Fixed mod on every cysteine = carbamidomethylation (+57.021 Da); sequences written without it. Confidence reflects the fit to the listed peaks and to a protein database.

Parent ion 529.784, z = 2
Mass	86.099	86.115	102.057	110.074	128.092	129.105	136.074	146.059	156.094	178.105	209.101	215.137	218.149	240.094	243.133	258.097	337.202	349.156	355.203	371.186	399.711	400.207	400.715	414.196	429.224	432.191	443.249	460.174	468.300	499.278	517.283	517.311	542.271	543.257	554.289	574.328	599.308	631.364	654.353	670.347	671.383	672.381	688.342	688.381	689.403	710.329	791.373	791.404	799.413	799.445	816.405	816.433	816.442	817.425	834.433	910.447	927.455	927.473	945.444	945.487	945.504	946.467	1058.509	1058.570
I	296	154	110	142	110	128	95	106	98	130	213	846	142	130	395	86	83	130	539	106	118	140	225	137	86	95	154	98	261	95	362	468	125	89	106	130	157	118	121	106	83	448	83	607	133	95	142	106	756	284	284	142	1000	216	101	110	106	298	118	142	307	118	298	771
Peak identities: 218.149 -> y2, 355.203 -> y3, 468.300 -> y4, 631.364 -> y5, 688.381 -> y6, 816.433 -> y7, 945.487 -> y8, 243.133 -> b2, 371.186 -> b3, 129.105 -> y1-H2O, 337.202 -> y3-H2O, 799.413 -> y7-NH3, 400.207 -> y7-NH3(2+), 927.473 -> y8-H2O, 215.137 -> a2, 1058.570 -> prec, 86.099 -> imm L/I, 102.057 -> imm E, 110.074 -> imm H, 136.074 -> imm Y
Peptide matches: {"IEQGYIHAK": "very high, 99%"}
Molecular formula: C48H75N13O14; Theoretical neutral mass: 1057.5556 Da; Bond coverage: 7 of 8; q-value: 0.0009; Protein: UDP-N-acetylglucosamine 1-carboxyvinyltransferase (murA, P56189); Observed mass: 1057.553 Da

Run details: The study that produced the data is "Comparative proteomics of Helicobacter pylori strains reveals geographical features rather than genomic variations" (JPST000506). Peptides were generated by digestion with trypsin.